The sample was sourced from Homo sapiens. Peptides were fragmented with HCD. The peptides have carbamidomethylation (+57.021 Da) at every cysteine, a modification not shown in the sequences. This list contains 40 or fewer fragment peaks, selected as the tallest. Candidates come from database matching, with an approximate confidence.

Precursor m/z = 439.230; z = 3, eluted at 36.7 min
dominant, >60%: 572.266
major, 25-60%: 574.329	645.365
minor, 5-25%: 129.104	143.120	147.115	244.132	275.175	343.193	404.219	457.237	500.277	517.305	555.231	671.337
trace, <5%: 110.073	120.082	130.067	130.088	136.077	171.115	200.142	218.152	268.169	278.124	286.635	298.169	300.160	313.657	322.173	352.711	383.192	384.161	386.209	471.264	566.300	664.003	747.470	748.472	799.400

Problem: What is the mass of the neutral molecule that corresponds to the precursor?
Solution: 1314.668 Da, obtained as 3 × (m/z − 1.00728).

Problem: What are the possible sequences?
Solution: RWNDVAGLEGAK
Probability correct: 0.99

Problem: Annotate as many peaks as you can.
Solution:
m/z 129.10: y1-H2O
m/z 130.09: y1-NH3
m/z 143.12: int VA-CO
m/z 147.12: y1
m/z 171.12: int VA
m/z 200.14: y2-H2O
m/z 218.15: y2
m/z 275.18: y3
m/z 278.12: b4-NH3^2+
m/z 286.64: b4^2+
m/z 300.16: int GLE
m/z 343.19: b2
m/z 386.21: y4-H2O
m/z 404.22: y4
m/z 457.24: b3
m/z 500.28: y5-NH3
m/z 517.31: y5
m/z 555.23: b4-NH3
m/z 572.27: b4
m/z 574.33: y6
m/z 645.37: y7
m/z 671.34: b5
m/z 799.40: b7